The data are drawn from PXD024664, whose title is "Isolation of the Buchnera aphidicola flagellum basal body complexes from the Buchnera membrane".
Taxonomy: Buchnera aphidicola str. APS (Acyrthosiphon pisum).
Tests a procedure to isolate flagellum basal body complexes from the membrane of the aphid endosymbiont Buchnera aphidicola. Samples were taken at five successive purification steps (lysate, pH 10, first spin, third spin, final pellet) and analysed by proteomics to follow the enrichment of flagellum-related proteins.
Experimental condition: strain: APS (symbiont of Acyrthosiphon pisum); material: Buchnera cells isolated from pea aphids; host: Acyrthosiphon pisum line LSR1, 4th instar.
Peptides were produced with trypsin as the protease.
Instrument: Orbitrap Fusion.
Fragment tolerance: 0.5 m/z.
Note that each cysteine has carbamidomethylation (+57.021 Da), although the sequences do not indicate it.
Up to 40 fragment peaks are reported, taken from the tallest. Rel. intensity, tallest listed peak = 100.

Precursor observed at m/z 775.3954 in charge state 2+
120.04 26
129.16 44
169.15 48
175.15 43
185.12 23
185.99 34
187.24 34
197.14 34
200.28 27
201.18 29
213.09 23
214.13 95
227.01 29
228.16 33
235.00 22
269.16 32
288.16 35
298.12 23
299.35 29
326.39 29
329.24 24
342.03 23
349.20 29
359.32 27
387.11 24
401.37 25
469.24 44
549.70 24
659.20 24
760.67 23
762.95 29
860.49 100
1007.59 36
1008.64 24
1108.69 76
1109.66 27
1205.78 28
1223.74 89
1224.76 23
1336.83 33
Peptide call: VNLDTFSNEEILR, 99%
Modified residues: none
Calculated mass: 1548.7784 Da
Error: -1.4 ppm
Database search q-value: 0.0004
Source protein: DNA-directed RNA polymerase subunit beta (rpoB, P57146)
Order taken from the database: V1-N2, S7-N8
Fragment matches: imm(F) 120.04; y1 175.15; a2 185.99; b2-NH3 197.14; b2 214.13; y2 288.16; a3 299.35; y3 401.37; y5 659.20; y7 860.49; y8 1007.59; y8 isotope 1008.64; y9 1108.69; y9 isotope 1109.66; y10 1223.74; y10 isotope 1224.76; y11 1336.83